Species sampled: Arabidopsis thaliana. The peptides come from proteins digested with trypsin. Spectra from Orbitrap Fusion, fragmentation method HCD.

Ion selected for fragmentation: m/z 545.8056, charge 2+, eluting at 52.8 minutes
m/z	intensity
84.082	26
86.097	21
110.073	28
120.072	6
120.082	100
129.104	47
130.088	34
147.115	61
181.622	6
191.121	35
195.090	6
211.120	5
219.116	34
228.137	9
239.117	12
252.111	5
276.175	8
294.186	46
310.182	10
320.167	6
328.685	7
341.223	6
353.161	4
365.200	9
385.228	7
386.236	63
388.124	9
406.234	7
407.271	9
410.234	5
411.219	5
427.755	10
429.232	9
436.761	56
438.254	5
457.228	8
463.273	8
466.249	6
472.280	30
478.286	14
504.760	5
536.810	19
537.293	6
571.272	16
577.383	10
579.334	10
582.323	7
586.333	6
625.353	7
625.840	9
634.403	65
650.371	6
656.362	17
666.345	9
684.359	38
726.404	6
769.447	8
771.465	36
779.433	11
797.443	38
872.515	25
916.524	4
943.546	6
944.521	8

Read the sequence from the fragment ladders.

The neutral mass of the precursor (m/z 545.8056, 2+) is 1089.597 Da.

The y series is read from the C-terminus and starts from water plus a proton (19.018):
y1 147.115: +128.097 = K
y2 294.186: +147.071 = F
y3 407.271: +113.085 = L/I
y5 577.383: +170.112 = a mass that would fit A + V, or G + L/I
y6 634.403: +57.020 = G
y7 771.465: +137.062 = H
y8 872.515: +101.050 = T
y9 943.546: +71.031 = A
How far from the last y ion to MH+? 147.06 = F

Reading from the N-terminal end, the b series starts at a proton (1.007):
b2 219.116: +218.109 = a mass that would fit A + F
b3 320.167: +101.051 = T
b4 457.228: +137.061 = H
b 571.272: +114.044 = maybe N, or G + G
b 684.359: +113.087 = L/I
b 797.443: +113.084 = L/I
b 944.521: +147.078 = F
Gap from the last b ion to MH+ - H2O: 128.07 = K

Across the two ladders, b 571.272 to the complement of y 577.383: 57.04 = G

The match is FATHGGILFK (calculated mass 1089.597 Da). Note that the steps do not separate L from I.

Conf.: 99%
What each peak is: y1+ at 147.115; y2+ at 294.186; y3+ at 407.271; y5+ at 577.383; y6+ at 634.403; y7+ at 771.465; y7++ at 386.236; y8+ at 872.515; y8++ at 436.761; y9+ at 943.546; y9++ at 472.280; b2+ at 219.116; b3+ at 320.167; b4+ at 457.228; b6+ at 571.272; b7+ at 684.359; b8+ at 797.443; b9+ at 944.521; y1-H2O+ at 129.104; y1-NH3+ at 130.088; y2-H2O+ at 276.175; y8-H2O++ at 427.755; y9-H2O++ at 463.273; b7-H2O+ at 666.345; b8-H2O+ at 779.433; a2+ at 191.121; a4+ at 429.232; a7+ at 656.362; a8+ at 769.447; a9+ at 916.524; prec-H2O++ at 536.810; int HG at 195.090; int TH-CO at 211.120; int GGI at 228.137; int TH at 239.117; int HGG at 252.111; int GGIL at 341.223; int THGG at 353.161; int HGGI at 365.200; imm K-NH3 at 84.082; imm L/I at 86.097; imm H at 110.073; imm F at 120.082